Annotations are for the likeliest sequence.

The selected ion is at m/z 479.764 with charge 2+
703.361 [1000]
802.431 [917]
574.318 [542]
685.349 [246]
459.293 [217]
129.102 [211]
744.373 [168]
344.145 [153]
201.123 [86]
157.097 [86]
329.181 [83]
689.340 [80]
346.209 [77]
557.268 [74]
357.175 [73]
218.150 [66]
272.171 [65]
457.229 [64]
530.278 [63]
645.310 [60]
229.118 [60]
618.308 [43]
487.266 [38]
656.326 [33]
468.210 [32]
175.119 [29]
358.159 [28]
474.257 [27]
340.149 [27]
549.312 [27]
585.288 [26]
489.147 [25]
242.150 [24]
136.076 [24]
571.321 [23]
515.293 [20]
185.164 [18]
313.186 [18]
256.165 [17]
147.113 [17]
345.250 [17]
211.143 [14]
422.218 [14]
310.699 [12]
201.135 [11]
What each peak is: 147.113 = y1 +K; 218.150 = y2 +A; 346.209 = y3 +Q; 459.293 = y4 +L; 574.318 = y5 +D; 703.361 = y6 +E; 802.431 = y7 +V; 157.097 = b2 +GV; 256.165 = b3 +V; 201.123 = y2-NH3; 329.181 = y3-NH3; 685.349 = y6-H2O; 129.102 = a2; 229.118 = internal-VE; 242.150 = internal-LQ; 313.186 = internal-LQA; 340.149 = internal-EDL-H2O; 344.145 = internal-VED; 357.175 = internal-DLQ; 358.159 = internal-EDL; 457.229 = internal-VEDL
Candidate: GVVEDLQAK
ID confidence: 99%
Modified residues: none
Molecular formula: C41H71N11O15
Calculated monoisotopic mass: 957.5131 Da
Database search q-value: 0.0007
Species: Chlamydomonas reinhardtii
Order taken from the database: G1-V2

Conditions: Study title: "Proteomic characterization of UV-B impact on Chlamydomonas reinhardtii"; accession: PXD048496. The biological material was derived from Chlamydomonas reinhardtii. Recorded for this sample: material: cells, membrane-enriched pellet; treatment: control (UV-B blocked); time: 16 h; medium: High Salt Medium. The protein sample was treated with trypsin for digestion. Spectra from Q Exactive HF.